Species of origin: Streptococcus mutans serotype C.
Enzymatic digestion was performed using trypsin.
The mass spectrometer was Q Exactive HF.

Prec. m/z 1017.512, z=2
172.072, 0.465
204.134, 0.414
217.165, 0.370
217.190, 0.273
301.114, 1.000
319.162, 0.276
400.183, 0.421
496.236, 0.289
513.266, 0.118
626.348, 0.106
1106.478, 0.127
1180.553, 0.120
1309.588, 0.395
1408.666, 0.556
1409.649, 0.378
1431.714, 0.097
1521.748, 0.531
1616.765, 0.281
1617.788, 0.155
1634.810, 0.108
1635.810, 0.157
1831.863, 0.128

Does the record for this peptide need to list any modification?
No, nothing to report.

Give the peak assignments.
172.072 (b2), 204.134 (y2), 301.114 (b3), 319.162 (y3), 400.183 (b4), 496.236 (b5-NH3), 513.266 (b5), 626.348 (b6), 1180.553 (y10), 1309.588 (y11), 1408.666 (y12), 1521.748 (y13), 1616.765 (b14), 1617.788 (y14-NH3)

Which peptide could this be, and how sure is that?
NGEVLLVENTRFEDVDGK, probability 0.99

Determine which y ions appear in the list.
y2, y3, y10, y11, y12 and y13.

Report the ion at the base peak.
The signal at m/z 301.114 corresponds to b3, namely the first 3 residues (NGE), charge 1+.

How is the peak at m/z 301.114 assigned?
Assignment for m/z 301.114: b3, i.e. the first 3 residues (NGE), charge 1+.